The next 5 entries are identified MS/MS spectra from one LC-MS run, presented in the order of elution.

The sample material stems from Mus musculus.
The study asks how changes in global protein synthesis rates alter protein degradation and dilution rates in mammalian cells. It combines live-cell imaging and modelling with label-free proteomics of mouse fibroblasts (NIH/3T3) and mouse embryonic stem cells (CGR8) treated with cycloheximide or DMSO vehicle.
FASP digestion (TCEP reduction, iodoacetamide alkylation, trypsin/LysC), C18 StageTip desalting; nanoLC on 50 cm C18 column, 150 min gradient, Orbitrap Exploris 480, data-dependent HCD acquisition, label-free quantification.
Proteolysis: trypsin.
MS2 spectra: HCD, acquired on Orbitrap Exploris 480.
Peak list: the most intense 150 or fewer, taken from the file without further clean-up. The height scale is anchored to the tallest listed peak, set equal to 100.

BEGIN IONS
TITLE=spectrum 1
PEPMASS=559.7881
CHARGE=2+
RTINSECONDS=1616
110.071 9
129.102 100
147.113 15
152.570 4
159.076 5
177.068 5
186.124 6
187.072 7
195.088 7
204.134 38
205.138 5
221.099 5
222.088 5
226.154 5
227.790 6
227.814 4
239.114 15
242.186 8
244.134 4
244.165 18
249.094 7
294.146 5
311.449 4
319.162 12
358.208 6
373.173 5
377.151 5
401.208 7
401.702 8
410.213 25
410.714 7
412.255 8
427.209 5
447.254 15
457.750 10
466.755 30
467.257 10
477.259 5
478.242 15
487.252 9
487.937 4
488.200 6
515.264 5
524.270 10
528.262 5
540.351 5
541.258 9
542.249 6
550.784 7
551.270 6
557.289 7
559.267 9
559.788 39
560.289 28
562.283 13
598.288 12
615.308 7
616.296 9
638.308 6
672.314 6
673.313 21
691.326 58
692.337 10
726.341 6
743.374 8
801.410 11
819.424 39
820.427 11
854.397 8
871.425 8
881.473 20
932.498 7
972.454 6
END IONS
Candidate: ADIKEDKDGK, probability 0.99
Neutral mass: 1117.562 Da
Order not fixed by the main ion series: none
Peak assignments:
y1-H2O	129.102
y6	691.326
y7	819.424
prec^2	559.788
y2	204.134
y8^2	466.755
prec^2 iso1	560.289
y7^2	410.213
y6-H2O	673.313
y4	447.254
y1	147.113
y5	562.283
y3	319.162
y7-H2O	801.410
y7 iso1	820.427
y8-H2O^2	457.750
y9^2	524.270
y8^2 iso1	467.257
internal-IK	242.186
y7-NH3^2	401.702
y7^2 iso1	410.714
b5	557.289
y7-H2O^2	401.208
b2	187.072
y8	932.498
prec-H2O^2	550.784
b6	672.314
b9	972.454
y2-H2O	186.124
internal-EDKD	488.200
prec-NH3^2	551.270
y2 iso1	205.138
y9-H2O^2	515.264
internal-KED	373.173
a2	159.076
Probably co-isolated: M(ox)TQQQENPK/2 at m/z 560.26, with y2 244.165, y3 358.208, b3 377.151, y4 487.252, y5 615.308, y7 871.425

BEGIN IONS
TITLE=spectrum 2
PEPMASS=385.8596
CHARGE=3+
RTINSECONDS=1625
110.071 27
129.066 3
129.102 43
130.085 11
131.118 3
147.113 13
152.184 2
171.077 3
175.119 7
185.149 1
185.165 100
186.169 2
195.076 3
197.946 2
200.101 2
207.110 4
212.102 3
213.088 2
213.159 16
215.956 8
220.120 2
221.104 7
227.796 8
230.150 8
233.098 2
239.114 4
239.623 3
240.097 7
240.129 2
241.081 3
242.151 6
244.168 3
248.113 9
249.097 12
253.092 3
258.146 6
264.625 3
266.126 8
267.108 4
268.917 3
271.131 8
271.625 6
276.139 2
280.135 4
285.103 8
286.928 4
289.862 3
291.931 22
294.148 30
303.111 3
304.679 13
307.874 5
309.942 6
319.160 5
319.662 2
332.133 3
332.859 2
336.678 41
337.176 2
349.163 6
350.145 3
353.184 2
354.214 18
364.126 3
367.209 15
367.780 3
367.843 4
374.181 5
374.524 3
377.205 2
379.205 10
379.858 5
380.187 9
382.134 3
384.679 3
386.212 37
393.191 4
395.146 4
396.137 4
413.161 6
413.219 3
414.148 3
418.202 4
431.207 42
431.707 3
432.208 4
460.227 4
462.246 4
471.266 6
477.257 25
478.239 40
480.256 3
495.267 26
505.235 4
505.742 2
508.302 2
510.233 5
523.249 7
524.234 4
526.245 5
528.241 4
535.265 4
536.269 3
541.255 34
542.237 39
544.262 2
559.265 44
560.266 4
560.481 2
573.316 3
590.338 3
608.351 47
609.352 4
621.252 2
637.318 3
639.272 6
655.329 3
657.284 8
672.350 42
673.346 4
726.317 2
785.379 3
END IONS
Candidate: QEIKEDHEK, probability 0.90
Neutral mass: 1154.557 Da
Order not fixed by the main ion series: Q1-I3, H7-E8
Peak assignments:
y1-H2O	129.102
Imm-H	110.071
y1	147.113
y1-NH3	130.085
prec-NH3^3	380.187
y5	657.284
b2-H2O	240.097
y2-H2O	258.146
y5-H2O	639.272
prec-H2O^3	379.858
y4-H2O	510.233
y3^2	207.110
y6^2	393.191
b8^2	505.235
y4	528.241
y6	785.379
y3	413.219
y4^2	264.625
b2-NH3	241.081
b8^2 iso1	505.742
b3-H2O	353.184

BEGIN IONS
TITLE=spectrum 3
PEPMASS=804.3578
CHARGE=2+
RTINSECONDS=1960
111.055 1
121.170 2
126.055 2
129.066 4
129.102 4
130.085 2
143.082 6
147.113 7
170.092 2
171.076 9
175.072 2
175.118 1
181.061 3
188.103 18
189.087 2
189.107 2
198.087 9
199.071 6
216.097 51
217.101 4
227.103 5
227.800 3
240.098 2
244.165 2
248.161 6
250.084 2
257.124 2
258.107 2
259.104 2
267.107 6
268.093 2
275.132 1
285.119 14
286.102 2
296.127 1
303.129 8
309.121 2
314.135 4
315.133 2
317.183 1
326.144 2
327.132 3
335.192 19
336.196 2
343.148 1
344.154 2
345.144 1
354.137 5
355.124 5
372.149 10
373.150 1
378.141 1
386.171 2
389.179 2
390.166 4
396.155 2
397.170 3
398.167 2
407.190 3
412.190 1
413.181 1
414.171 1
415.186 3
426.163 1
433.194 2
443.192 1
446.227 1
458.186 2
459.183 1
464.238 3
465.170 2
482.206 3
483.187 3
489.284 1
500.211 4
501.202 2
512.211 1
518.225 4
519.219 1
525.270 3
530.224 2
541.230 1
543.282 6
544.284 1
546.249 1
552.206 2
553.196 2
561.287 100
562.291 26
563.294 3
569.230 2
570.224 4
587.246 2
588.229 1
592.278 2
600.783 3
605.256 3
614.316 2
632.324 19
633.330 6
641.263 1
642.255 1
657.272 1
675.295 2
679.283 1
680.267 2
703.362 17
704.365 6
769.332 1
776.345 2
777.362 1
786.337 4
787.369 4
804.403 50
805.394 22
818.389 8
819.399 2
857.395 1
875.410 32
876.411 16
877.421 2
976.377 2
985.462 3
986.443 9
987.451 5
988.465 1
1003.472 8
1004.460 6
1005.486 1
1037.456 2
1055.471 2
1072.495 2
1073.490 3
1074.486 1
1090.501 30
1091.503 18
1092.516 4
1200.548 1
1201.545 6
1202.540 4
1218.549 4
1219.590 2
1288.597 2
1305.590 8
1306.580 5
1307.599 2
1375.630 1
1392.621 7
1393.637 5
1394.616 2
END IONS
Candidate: NTSSQSQGDAAPESTK, probability 0.99
Neutral mass: 1606.701 Da
Order not fixed by the main ion series: N1-T2
Peak assignments:
y5	561.287
b2	216.097
y9	875.410
y11	1090.501
y5 iso1	562.291
y6	632.324
y3	335.192
y11 iso1	1091.503
a2	188.103
y7	703.362
y9 iso1	876.411
b3-H2O	285.119
b4-H2O	372.149
y10-NH3	986.443
internal-TS-H2O	171.076
b2-H2O	198.087
y10	1003.472
b3	303.129
y8	818.389
y13	1305.590
y14	1392.621
y1	147.113
y5-H2O	543.282
b2-NH3	199.071
y7 iso1	704.365
internal-AA	143.082
y2	248.161
y6 iso1	633.330
y10-NH3 iso1	987.451
internal-PE	227.103
internal-PES	314.135
y12	1218.549
y1-H2O	129.102
b4	390.166
y11 iso2	1092.516
b2 iso1	217.101
b5-H2O	500.211
b5	518.225
y5 iso2	563.294
y12-H2O^2	600.783
b6	605.256
y4	464.238
y10-H2O	985.462
internal-SS	175.072
y8 iso1	819.399
internal-DAA	258.107
y9 iso2	877.421
b6-H2O	587.246
y11-H2O	1072.495
y1-NH3	130.085
internal-QSQ	344.154
y3 iso1	336.196
internal-QSQ-H2O	326.144
b3-NH3	286.102
y6-H2O	614.316
internal-TS	189.087
a2 iso1	189.107
y3-H2O	317.183
y9-H2O	857.395
y5-H2O iso1	544.284
a3	275.132
b6-NH3	588.229
b4-H2O iso1	373.150
y12-H2O	1200.548
y4-H2O	446.227

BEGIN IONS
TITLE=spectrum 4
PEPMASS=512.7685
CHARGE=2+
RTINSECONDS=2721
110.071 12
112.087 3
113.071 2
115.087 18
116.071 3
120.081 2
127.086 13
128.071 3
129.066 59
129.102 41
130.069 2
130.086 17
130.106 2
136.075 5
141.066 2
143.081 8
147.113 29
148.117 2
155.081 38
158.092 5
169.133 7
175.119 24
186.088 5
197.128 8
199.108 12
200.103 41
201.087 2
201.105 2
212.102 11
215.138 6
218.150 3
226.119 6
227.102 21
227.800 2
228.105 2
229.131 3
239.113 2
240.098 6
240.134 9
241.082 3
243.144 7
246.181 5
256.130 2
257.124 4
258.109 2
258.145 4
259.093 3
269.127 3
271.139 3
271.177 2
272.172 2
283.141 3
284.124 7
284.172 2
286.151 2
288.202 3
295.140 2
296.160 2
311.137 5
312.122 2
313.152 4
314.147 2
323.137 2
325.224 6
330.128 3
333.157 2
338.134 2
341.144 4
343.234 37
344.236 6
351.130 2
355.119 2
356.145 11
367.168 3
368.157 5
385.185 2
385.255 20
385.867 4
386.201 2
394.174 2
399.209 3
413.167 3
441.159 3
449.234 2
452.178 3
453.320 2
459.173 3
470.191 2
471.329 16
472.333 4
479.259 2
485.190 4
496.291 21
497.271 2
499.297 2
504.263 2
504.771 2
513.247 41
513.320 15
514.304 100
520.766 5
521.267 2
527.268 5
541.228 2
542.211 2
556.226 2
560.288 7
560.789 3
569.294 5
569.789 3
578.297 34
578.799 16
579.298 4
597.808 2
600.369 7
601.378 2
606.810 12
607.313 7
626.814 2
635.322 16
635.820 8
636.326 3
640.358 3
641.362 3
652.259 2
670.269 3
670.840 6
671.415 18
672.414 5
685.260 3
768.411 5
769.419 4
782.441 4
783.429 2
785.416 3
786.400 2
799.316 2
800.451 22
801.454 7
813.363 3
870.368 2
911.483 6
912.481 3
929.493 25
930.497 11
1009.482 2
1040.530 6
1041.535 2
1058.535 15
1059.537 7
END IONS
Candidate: QQQLHQSR, probability 0.90
Neutral mass: 1023.522 Da
Order not fixed by the main ion series: Q6-S7
Peak assignments:
y1	175.119
b5	635.322
Imm-H	110.071
b2-NH3	240.098
b3-NH3	368.157
y4	527.268
y6	768.411
y1-NH3	158.092
b2	257.124
y6 iso1	769.419
y5	640.358
Imm-R-NH3	112.087
a2	229.131
b5 iso1	636.326
b3-H2O	367.168
b3	385.185
b2-H2O	239.113

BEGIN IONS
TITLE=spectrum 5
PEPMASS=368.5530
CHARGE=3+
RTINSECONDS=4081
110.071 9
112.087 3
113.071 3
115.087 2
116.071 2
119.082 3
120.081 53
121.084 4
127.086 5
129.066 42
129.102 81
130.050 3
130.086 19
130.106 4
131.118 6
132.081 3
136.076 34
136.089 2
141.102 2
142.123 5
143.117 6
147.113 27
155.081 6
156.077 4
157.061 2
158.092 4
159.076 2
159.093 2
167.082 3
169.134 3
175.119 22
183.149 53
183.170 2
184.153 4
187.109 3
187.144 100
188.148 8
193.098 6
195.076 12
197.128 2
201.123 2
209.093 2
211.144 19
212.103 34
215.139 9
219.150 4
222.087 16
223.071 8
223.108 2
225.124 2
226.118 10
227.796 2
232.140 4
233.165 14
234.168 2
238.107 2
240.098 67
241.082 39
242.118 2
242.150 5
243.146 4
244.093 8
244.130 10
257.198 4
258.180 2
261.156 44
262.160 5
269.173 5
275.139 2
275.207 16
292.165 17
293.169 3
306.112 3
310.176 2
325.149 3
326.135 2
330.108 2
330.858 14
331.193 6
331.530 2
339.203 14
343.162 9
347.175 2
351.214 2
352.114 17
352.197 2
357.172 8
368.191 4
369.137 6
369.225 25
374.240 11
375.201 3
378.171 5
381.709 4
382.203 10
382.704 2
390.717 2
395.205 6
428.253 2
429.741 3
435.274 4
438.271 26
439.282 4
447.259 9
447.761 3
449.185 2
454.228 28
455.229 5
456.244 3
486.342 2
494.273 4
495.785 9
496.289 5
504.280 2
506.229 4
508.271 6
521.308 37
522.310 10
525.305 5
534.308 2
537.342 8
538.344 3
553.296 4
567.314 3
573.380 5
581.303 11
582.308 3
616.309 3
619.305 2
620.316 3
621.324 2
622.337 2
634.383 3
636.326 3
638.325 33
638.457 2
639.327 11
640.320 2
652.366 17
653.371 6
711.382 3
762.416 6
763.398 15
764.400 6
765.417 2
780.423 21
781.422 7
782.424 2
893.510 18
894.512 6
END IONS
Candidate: ELNILFLNK, probability 0.90
Neutral mass: 1102.637 Da
Order not fixed by the main ion series: E1-N3
Peak assignments:
y1-H2O	129.102
Imm-F	120.081
y2	261.156
y4	521.308
y1	147.113
y1-NH3	130.086
y3	374.240
y2-NH3	244.130
y4 iso1	522.310
a2	215.139
b3	357.172
y2 iso1	262.160
y2-H2O	243.146
Imm-F iso1	121.084
y1-H2O iso1	130.106
y5	634.383
b2-H2O	225.124
y4-NH3	504.280